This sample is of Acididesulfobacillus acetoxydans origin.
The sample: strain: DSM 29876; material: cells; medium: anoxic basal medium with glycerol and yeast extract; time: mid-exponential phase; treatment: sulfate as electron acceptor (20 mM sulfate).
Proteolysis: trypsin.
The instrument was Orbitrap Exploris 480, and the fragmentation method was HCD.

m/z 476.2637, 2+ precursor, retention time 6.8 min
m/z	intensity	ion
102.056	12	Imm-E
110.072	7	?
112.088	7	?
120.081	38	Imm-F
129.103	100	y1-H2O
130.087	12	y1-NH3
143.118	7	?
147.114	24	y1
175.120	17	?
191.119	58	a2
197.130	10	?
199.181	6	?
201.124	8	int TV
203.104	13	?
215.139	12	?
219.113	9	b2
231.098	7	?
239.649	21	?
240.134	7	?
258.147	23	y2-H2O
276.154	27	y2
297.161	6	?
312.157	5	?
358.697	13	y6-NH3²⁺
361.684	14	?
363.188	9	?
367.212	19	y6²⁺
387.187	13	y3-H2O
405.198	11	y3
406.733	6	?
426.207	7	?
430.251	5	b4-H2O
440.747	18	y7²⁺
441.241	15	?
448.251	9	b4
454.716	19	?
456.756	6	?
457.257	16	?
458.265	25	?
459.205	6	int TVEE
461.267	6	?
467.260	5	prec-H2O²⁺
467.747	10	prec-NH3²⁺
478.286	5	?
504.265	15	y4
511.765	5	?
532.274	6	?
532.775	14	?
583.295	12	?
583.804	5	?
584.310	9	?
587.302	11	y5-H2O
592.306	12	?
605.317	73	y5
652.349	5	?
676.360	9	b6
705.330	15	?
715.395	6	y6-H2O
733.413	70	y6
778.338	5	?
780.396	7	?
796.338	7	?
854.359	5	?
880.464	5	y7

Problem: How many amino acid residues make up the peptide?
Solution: It has 8 residues.

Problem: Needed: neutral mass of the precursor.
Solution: M = (m/z − 1.00728) × 2 = 950.513 Da.

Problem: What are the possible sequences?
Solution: AFKTVEEK
Assignment confidence: almost certain, 99%

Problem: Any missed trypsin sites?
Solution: Yes, 1: after K3.

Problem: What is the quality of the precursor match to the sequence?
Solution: The error is +5.8 ppm, given a calculated m/z of 476.2609.

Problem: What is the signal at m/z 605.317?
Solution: m/z 605.317 corresponds to y5, i.e. the last 5 residues (TVEEK), charge 1+.

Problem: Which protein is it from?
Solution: alanine--glyoxylate transaminase (DEACI_1374, A0A8S0XBC2), residues 426 to 433.